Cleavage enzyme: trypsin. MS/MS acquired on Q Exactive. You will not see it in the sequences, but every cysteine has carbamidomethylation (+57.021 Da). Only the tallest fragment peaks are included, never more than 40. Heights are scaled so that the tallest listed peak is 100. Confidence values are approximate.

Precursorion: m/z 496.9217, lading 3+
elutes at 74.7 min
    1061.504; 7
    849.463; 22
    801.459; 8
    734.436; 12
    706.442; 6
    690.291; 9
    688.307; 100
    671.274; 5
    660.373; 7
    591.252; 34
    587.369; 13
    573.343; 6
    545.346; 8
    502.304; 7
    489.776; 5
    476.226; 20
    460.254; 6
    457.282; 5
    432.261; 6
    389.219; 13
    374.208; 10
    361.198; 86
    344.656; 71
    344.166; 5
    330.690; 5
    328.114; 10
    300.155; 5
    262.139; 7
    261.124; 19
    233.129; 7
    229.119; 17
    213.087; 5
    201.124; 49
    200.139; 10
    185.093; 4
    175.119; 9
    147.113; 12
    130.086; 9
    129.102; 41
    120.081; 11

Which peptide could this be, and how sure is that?
DLAKPYIPDDWR
Confidence in the match: near certain, 99%
Not ruled out: -

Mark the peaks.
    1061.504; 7 y8
    849.463; 22 ?
    801.459; 8 ?
    734.436; 12 ?
    706.442; 6 ?
    690.291; 9 ?
    688.307; 100 y5
    671.274; 5 y5-NH3
    660.373; 7 ?
    591.252; 34 y4
    587.369; 13 ?
    573.343; 6 ?
    545.346; 8 ?
    502.304; 7 internal KPYI
    489.776; 5 ?
    476.226; 20 y3
    460.254; 6 internal AKPY
    457.282; 5 ?
    432.261; 6 ?
    389.219; 13 internal KPY
    374.208; 10 internal PYI
    361.198; 86 y2
    344.656; 71 y5^2
    344.166; 5 ?
    330.690; 5 ?
    328.114; 10 internal PDD
    300.155; 5 b3
    262.139; 7 ?
    261.124; 19 internal PY
    233.129; 7 internal PY-CO
    229.119; 17 b2
    213.087; 5 internal PD
    201.124; 49 a2
    200.139; 10 internal AK
    185.093; 4 internal PD-CO
    175.119; 9 y1
    147.113; 12 ?
    130.086; 9 ?
    129.102; 41 ?
    120.081; 11 ?

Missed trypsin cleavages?
The peptide contains none.